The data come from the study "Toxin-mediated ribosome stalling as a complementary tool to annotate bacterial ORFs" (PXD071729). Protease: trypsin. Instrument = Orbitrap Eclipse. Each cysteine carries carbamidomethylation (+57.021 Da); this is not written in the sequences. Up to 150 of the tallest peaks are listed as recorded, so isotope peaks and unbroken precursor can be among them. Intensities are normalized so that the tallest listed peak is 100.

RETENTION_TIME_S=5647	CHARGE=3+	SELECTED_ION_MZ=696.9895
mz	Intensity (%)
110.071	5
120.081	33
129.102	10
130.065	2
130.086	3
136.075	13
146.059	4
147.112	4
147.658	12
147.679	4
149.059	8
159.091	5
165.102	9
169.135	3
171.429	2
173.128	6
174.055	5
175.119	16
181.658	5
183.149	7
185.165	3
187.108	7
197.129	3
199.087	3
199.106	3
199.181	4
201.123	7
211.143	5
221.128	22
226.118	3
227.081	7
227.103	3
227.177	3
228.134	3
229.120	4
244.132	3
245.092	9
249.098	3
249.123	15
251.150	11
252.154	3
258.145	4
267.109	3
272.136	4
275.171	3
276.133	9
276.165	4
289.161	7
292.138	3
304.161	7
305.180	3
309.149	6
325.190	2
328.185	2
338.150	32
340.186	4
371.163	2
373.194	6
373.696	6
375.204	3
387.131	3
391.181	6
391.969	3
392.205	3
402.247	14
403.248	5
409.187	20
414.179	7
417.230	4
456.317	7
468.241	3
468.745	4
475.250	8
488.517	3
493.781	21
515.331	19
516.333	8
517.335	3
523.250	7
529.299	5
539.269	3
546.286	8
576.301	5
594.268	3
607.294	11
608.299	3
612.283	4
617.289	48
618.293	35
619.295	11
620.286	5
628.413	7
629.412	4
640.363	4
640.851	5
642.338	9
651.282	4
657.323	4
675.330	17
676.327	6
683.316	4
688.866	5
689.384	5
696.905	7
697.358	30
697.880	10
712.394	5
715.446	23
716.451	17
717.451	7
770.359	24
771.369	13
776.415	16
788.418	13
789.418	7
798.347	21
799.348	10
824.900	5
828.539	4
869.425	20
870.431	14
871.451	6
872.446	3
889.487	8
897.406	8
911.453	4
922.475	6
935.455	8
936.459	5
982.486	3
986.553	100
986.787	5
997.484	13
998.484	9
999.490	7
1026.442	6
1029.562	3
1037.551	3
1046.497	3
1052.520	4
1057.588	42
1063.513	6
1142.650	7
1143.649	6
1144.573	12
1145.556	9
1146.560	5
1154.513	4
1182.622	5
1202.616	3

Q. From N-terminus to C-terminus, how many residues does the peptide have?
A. Its length is 17 residues.

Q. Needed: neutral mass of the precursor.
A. Multiplying (m/z − 1.00728) by 3 gives a neutral mass of 2087.947 Da.

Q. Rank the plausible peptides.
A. HEFPTADVEQM(+15.99)LEEIER
Reliability: 0.99
Other candidates: none

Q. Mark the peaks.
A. Imm-H at 110.071 | Imm-F at 120.081 | y1 at 175.119 | b2-H2O at 249.098 | b2 at 267.109 | y2 at 304.161 | b3 at 414.179 | y8-H2O++ at 523.250 | y4 at 546.286 | b5-H2O at 594.268 | b5 at 612.283 | b11++ at 651.282 | y5-H2O at 657.323 | y5 at 675.330 | b6 at 683.316 | y6 at 788.418 | y6 isotope at 789.418 | b7 at 798.347 | b7 isotope at 799.348 | y7-CH4SO at 871.451 | b8 at 897.406 | y7 at 935.455 | y7 isotope at 936.459 | b9 at 1026.442 | y8-NH3 at 1046.497 | y8 at 1063.513 | b10 at 1154.513